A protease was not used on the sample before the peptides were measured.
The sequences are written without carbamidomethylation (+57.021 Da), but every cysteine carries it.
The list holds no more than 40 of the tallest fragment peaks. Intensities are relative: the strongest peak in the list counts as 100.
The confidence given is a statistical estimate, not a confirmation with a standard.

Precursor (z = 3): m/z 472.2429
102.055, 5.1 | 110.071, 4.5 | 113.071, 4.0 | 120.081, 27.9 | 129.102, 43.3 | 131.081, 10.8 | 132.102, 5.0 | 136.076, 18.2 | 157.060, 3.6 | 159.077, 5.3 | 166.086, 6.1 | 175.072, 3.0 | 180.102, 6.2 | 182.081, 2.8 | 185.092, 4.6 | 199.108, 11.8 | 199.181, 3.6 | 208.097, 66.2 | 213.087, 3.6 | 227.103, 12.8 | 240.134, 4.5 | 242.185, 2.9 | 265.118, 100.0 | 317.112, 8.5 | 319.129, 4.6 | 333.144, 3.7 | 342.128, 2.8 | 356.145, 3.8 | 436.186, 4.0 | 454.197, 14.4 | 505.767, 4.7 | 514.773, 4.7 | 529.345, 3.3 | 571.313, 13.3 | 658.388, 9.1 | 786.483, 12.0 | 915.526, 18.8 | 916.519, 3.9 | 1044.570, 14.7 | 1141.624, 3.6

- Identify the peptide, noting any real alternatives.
  ASDPEEKERLQL
Confidence: confident, 99%

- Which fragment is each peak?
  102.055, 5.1 imm(E) | 110.071, 4.5 none | 113.071, 4.0 none | 120.081, 27.9 none | 129.102, 43.3 none | 131.081, 10.8 a2 | 132.102, 5.0 y1 | 136.076, 18.2 none | 157.060, 3.6 none | 159.077, 5.3 b2 | 166.086, 6.1 none | 175.072, 3.0 none | 180.102, 6.2 none | 182.081, 2.8 none | 185.092, 4.6 none | 199.108, 11.8 none | 199.181, 3.6 none | 208.097, 66.2 none | 213.087, 3.6 none | 227.103, 12.8 none | 240.134, 4.5 none | 242.185, 2.9 none | 265.118, 100.0 none | 317.112, 8.5 none | 319.129, 4.6 none | 333.144, 3.7 none | 342.128, 2.8 none | 356.145, 3.8 none | 436.186, 4.0 none | 454.197, 14.4 none | 505.767, 4.7 none | 514.773, 4.7 none | 529.345, 3.3 y4 | 571.313, 13.3 y9^2+ | 658.388, 9.1 y5 | 786.483, 12.0 y6 | 915.526, 18.8 y7 | 916.519, 3.9 none | 1044.570, 14.7 y8 | 1141.624, 3.6 y9

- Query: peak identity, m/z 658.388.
  m/z 658.388 is assigned as y5, that is, the last 5 residues (ERLQL), charge 1+.

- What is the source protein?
  Chlorophyll a-b binding protein, chloroplastic (11406674, G7JB75, Medicago truncatula), residues 231 to 242.

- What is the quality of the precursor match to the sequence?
  Taking 472.2439 as the calculated m/z, the error equals -2.2 ppm.

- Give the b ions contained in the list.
  b2.